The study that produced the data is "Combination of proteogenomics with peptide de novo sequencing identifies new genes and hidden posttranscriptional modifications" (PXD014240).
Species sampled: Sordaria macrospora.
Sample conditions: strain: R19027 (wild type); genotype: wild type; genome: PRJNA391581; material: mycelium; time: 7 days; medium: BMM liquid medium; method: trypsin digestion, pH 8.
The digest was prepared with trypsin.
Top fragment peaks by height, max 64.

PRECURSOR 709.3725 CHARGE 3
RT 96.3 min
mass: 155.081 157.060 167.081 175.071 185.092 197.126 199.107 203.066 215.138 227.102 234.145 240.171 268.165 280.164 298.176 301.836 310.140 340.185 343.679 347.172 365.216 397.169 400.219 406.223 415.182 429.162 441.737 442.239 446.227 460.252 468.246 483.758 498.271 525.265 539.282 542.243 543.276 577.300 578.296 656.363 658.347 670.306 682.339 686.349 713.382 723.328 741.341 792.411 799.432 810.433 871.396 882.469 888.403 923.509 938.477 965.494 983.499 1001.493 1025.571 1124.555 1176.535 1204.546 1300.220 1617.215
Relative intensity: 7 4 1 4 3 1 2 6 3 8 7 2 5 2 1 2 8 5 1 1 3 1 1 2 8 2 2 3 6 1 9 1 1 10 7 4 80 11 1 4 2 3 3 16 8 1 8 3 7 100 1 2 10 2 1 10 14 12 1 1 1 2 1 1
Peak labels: 234.145 y2 +SK, 446.227 y4 +PD, 543.276 y5 +P, 656.363 y6 +L, 713.382 y7 +G, 810.433 y8 +P, 923.509 y9 +L, 203.066 b2 +SD, 429.162 b4 +PE, 542.243 b5 +L, 670.306 b6 +Q, 741.341 b7 +A, 888.403 b8 +F, 1001.493 b9 +L, 525.265 y5-H2O, 723.328 b7-H2O, 175.071 a2, 155.081 internal-PG, 197.126 internal-LT-H2O, 199.107 internal-PE-CO, 215.138 internal-LT, 227.102 internal-PE, 268.165 internal-LPG, 310.140 internal-PPD, 340.185 internal-PEL, 347.172 internal-QAF, 365.216 internal-PGLP, 397.169 internal-PPDS, 460.252 internal-LQAF, 468.246 internal-PELQ, 539.282 internal-PELQA, 577.300 internal-PGLPPD, 686.349 internal-PELQAF
Leading candidate: SDPELQAFLTTLPGLPPDSK
Confidence: confident, 99%
Also possible: none found
PTMs: none
Elemental formula: C96H152N22O32
Calculated mass: 2125.0943 Da
Matched intensity: 80%
Cleavages seen: 14 of 19
From protein: leucine--tRNA ligase (SMACR_02658, A0A8S9A836)
Precursor neutral mass: 2125.096 Da